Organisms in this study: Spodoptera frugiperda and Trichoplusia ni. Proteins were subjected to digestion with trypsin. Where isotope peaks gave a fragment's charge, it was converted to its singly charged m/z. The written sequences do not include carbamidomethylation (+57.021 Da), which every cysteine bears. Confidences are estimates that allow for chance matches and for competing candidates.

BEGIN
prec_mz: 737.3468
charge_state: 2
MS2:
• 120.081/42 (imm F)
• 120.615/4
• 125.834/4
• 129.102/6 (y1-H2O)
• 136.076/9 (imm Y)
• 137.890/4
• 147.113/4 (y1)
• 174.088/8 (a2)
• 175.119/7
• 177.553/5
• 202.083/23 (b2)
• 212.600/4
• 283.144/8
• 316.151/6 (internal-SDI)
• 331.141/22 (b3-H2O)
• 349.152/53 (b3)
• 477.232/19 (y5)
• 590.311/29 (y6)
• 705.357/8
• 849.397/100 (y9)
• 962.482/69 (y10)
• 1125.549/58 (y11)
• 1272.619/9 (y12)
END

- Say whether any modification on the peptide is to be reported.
  Yes, it carries deamidation on N11.

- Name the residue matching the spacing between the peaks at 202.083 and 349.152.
  Subtraction gives 147.069, which matches the residue mass of phenylalanine (F) (147.068).

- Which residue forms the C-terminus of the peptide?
  Lysine, symbol K.

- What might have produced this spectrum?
  NSFYLGSDIGN[Deamidated]ASK
Conf.: fairly high